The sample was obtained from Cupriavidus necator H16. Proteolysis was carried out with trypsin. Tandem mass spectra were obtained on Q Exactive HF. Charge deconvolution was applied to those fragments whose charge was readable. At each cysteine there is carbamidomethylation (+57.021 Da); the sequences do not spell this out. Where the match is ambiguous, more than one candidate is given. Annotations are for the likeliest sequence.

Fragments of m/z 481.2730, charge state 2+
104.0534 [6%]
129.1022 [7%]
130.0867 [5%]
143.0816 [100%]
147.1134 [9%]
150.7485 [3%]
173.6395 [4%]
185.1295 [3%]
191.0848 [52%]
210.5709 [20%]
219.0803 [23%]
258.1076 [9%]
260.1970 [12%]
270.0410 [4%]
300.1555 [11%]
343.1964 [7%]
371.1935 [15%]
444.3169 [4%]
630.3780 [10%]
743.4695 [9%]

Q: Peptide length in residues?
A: It has 9 residues.

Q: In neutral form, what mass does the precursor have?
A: 960.531 Da, found by subtracting 1.00728 from the m/z and multiplying the difference by 2.

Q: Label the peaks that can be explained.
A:
ion	m/z
a2	191.0848
b2	219.0803
int LADA	371.1935
y2	260.1970
int LAD	300.1555
y6	630.3780
y7	743.4695
int ADA	258.1076
y1	147.1134
y1-H2O	129.1022
Imm-M	104.0534
y1-NH3	130.0867
y4	444.3169
int LA	185.1295

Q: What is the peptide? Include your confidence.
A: SMLADALLK
Probability correct: 99%

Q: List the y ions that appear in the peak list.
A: y1, y2, y4, y6 and y7.

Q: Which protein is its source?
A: Transposase (E6A55_29680, A0AAE6DJS4), residues 130 to 138 (not unique: other genes encoding it, 1).

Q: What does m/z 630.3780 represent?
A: m/z 630.3780 corresponds to y6, i.e. the last 6 residues (ADALLK), charge 1+.